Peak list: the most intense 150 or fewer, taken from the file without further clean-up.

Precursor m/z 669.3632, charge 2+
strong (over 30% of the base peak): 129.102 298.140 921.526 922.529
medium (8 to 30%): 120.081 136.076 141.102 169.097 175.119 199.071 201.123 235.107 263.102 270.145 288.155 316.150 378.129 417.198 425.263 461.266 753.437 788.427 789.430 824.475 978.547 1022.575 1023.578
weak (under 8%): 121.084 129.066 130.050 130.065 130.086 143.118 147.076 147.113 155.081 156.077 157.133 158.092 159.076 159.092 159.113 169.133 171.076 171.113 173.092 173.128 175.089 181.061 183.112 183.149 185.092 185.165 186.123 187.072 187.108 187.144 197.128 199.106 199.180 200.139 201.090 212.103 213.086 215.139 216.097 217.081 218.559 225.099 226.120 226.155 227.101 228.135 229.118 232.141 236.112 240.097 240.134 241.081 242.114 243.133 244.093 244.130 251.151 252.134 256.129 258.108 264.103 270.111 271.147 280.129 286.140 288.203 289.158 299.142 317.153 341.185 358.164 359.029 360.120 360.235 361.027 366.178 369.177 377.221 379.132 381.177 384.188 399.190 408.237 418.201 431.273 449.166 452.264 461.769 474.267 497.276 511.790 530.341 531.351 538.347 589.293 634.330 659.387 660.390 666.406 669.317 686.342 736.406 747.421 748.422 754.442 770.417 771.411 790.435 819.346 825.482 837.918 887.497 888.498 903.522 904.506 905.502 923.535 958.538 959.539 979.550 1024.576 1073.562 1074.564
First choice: (ac)-SSVTPASQIHLR
Posterior probability: 0.99
Elemental formula: C57H96N18O19
Theoretical neutral mass: 1336.7099 Da
Precursor error: +1.4 ppm
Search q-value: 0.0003
Precursor neutral mass: 1336.712 Da
Order not fixed by the main ion series: none
Ion assignments: y8 at 921.526; y8 iso1 at 922.529; b3-H2O at 298.140; a3 at 288.155; y9 at 1022.575; int. TPA at 270.145; y6 at 753.437; int. VT at 201.123; b3 at 316.150; b2-H2O at 199.071; y1 at 175.119; b4 at 417.198; y7 at 824.475; y8++ at 461.266; y3 at 425.263; int. PA-CO at 141.102; y9 iso1 at 1023.578; int. PA at 169.097; b2 at 217.081; int. SV-CO at 159.113; int. SV at 187.108; y8-NH3 at 904.506; y4 at 538.347; int. TPA-H2O at 252.134; int. TP-CO at 171.113; y6 iso1 at 754.442; int. PASQIH at 634.330; y8 iso2 at 923.535; int. PASQ at 384.188; y8++ iso1 at 461.769; y2 at 288.203; int. TP at 199.106; y5 at 666.406; b1 at 130.050; b4-H2O at 399.190; y7 iso1 at 825.482; y3-NH3 at 408.237; int. AS at 159.076; b3-H2O iso1 at 299.142; int. PASQI at 497.276; int. IH at 251.151; int. VT-CO at 173.128; int. VT-H2O at 183.112; a3 iso1 at 289.158; y8-NH3 iso1 at 905.502; y6++ at 377.221; int. PAS at 256.129; y8-H2O at 903.522; int. SQ at 216.097; b3 iso1 at 317.153; int. TPA iso1 at 271.147; y9++ at 511.790; y1-NH3 at 158.092; y8-H2O++ at 452.264; y6-NH3 at 736.406; y9 iso2 at 1024.576; b4 iso1 at 418.201

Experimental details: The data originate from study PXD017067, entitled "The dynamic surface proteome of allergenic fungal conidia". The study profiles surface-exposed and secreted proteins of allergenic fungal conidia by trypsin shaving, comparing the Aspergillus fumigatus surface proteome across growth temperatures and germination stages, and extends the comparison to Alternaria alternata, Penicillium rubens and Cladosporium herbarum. The peptides come from proteins digested with trypsin. The instrument used was Q Exactive.